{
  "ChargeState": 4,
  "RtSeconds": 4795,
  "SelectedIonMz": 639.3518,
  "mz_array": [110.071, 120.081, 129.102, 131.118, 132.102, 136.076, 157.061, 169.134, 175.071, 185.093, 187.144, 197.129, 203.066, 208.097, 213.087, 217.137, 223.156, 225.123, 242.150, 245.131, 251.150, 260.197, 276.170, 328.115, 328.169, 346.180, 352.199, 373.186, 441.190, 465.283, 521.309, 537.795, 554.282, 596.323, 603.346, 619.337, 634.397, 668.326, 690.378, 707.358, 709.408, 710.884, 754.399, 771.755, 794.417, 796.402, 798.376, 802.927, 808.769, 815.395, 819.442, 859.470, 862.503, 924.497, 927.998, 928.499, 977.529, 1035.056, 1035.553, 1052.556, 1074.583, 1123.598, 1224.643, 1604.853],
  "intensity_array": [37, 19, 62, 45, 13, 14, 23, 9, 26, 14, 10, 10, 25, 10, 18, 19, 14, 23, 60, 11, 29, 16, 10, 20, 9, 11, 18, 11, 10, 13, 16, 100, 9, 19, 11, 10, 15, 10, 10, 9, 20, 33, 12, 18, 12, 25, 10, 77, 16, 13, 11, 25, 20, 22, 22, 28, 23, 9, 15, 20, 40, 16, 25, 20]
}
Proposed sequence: LQMITIHLPSPVTAQKYRCELL
Est. probability: 99%
Calculated mass: 2553.3811 Da; Matched intensity: 44%; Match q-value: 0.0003; Protein match: Elongation factor 2 (EEF2, P13639); Protein positions: 351-372; Species: Homo sapiens; Residues whose order the peaks leave open: L1-Q2, T5-I6, P11-V12, Y17-L21
Fragment matches:
132.10 y1 +L
796.40 y6
924.50 y7 +K
1052.56 y8 +Q
1123.60 y9 +A
1224.64 y10 +T
710.88 y12^2 +PV
754.40 y13^2 +S
1604.85 y14 +P
802.93 y14^2
859.47 y15^2 +L
928.00 y16^2 +H
1035.06 y18^2 +TI
690.38 y18^3
771.76 y20^3 +MI
242.15 b2 +LQ
373.19 b3 +M
794.42 y14-NH3^2
225.12 b2-NH3
328.17 internal-MIT-H2O
346.18 internal-MIT
352.20 internal-TIH
465.28 internal-ITIH
110.07 immonium H
136.08 immonium Y
928.50 y16^2 isotope
1035.55 y18^2 isotope
Further peaks fit a co-eluting peptide: SDPDDLLNFKL [z=2] - b2 203.07, y2 260.20, y4 521.31, y7 862.50, y8 977.53, y9 1074.58

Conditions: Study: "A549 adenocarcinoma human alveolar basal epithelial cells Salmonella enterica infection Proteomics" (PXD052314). The study's record names Escherichia coli and Homo sapiens. The sample: strain: A549; material: cells. Digestion: none; peptides measured without protease treatment. Peptides were fragmented with HCD and the spectra were recorded on Orbitrap Exploris 480.